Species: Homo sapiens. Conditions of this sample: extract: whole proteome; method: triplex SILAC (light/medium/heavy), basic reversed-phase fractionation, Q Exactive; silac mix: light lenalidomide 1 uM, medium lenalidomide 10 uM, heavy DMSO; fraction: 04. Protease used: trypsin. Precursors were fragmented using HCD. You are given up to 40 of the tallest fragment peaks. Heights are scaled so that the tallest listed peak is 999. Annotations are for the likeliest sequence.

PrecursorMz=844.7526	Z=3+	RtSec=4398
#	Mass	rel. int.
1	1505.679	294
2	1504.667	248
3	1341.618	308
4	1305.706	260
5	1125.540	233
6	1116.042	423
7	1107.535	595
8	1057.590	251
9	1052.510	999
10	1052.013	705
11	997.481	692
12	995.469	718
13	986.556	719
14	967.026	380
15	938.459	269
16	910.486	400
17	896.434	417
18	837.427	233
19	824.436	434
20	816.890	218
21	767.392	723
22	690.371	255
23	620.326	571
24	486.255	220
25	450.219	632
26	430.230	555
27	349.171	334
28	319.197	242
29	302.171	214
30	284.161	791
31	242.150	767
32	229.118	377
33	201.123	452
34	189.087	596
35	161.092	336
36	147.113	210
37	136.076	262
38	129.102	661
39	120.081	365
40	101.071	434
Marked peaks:
147.113	y1 +K
349.171	y3 +SD
450.219	y4 +T
620.326	y6 +GI
767.392	y7 +F
896.434	y8 +E
997.481	y9 +T
1125.540	y10 +Q
1341.618	y12 +SE
1504.667	y13 +Y
816.890	y14²⁺ +K
995.469	y17²⁺ +DLE
1052.013	y18²⁺ +I
1116.042	y19²⁺ +Q
189.087	b2 +TS
302.171	b3 +I
430.230	b4 +Q
129.102	y1-H2O
1107.535	y10-H2O
284.161	b3-H2O
161.092	a2
201.123	internal SI
229.118	internal ID
242.150	internal IQ
486.255	internal DLEK
101.071	Q immonium
120.081	F immonium
136.076	Y immonium
1052.510	y18²⁺ 13C
1505.679	y13 13C
Putative peptide: TSIQIDLEKYSEQTEFGITSDK
Confidence: high
Theoretical neutral mass: 2531.2279 Da
Mass error: +3.2 ppm
Intensity explained: 81%
Bond coverage: 15 of 21
Protein match: Inhibitor of nuclear factor kappa-B kinase subunit beta (IKBKB, O14920)
Measured neutral mass: 2531.236 Da